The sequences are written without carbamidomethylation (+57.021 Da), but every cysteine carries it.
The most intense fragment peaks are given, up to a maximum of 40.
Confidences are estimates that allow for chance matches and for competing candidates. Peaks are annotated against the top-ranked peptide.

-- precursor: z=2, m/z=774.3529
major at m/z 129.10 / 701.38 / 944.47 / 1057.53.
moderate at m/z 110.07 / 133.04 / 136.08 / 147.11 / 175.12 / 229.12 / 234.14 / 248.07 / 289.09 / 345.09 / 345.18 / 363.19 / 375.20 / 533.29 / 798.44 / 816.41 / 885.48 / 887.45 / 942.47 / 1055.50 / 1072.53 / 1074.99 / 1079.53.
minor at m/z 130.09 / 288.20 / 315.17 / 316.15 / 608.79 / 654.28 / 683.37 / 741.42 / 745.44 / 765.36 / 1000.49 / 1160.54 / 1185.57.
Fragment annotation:
ion	m/z
y1 +K	147.11
y2 +S	234.14
y3 +E	363.19
y5 +GL	533.29
y7 +PA	701.38
y8 +D	816.41
y9 +A	887.45
y10 +G	944.47
y11 +Q	1072.53
b2 +LD	229.12
b3 +S	316.15
y1-H2O	129.10
y1-NH3	130.09
y3-H2O	345.18
y7-H2O	683.37
y11-NH3	1055.50
int. SC	248.07
int. CQ	289.09
imm C(cam)	133.04
Leading candidate: LDSCQGADPAGLESK
Chance of being right: 99%
Next best: none
Precursor error: -1.3 ppm; Bonds covered: 11 of 14; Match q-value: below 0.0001; Protein's organism: Nasonia vitripennis; Residues whose order the peaks leave open: L1-D2, P9-A10, G11-L12

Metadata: The sample was taken from Nasonia vitripennis. The proteins had been digested by trypsin. The spectra were recorded on Q Exactive HF.